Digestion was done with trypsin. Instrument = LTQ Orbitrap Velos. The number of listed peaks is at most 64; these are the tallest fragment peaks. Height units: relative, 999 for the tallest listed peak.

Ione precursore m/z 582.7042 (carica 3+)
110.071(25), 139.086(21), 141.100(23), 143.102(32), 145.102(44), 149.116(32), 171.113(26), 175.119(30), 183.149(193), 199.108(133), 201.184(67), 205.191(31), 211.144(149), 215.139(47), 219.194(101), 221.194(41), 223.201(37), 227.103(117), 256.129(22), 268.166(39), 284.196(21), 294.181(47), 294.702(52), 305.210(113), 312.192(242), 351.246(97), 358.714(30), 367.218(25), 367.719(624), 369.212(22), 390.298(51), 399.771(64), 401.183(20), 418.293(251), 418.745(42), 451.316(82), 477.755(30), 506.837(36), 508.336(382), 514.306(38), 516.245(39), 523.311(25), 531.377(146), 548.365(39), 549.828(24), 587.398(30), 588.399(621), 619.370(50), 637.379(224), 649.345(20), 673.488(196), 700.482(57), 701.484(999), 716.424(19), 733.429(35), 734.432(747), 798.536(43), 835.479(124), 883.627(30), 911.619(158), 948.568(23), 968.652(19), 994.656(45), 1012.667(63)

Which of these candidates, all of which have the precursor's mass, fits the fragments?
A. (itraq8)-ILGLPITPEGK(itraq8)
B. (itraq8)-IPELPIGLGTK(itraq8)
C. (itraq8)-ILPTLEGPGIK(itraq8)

Option: A; peptide: (itraq8)-ILGLPITPEGK(itraq8). Matches among the b and y ions: 15 for A, 2 for B and 3 for C.

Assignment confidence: high, 99%
Marked peaks: 171.113 = internal LG, 183.149 = internal LP-CO, 199.108 = internal TP, 211.144 = internal LP, 215.139 = internal IT, 227.103 = internal PE, 268.166 = internal GLP, 284.196 = internal LGL, 294.181 = internal PIT-H2O, 305.210 = tag ion, 312.192 = internal PIT, 358.714 = y4-H2O^2, 367.719 = y4^2, 390.298 = a1, 418.293 = b1, 451.316 = y1, 508.336 = y2, 514.306 = y7-H2O^2, 523.311 = y7^2, 531.377 = b2, 588.399 = b3, 619.370 = y3-H2O, 637.379 = y3, 673.488 = a4, 701.484 = b4, 716.424 = y4-H2O, 734.432 = y4, 798.536 = b5, 835.479 = y5, 883.627 = a6, 911.619 = b6, 948.568 = y6, 994.656 = b7-H2O, 1012.667 = b7